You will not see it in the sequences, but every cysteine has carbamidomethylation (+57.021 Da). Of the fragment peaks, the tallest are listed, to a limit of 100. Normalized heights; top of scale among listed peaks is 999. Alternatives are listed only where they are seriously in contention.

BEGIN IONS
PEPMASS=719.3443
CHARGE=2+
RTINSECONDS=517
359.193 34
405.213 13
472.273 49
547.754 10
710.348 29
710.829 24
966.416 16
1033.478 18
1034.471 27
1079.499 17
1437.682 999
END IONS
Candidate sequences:
1. KFENSTSGDLPDK - 0.90
Modified residues: none | Calculated mass: 1436.6783 Da | Error: -3.0 ppm | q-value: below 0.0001 | Protein: Coatomer subunit gamma (SEC21, P32074) | Protein's organism: Saccharomyces cerevisiae | Observed mass: 1436.674 Da | Residues the ladder does not order: K1-E3, N4-D9, P11-K13
Fragment ions:
precursor: 1437.682
y4: 472.273
y3: 359.193
precursor-NH3++: 710.829
y10: 1033.478
b10: 1079.499
b9: 966.416
b3: 405.213

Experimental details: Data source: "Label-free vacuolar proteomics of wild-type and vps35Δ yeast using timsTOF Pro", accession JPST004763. Sampled organism(s): Saccharomyces cerevisiae. Sample details: strain: BY4741; material: isolated vacuoles; genotype: vps35 deletion; time: stationary phase. Digestion: trypsin. Instrument = timsTOF Pro.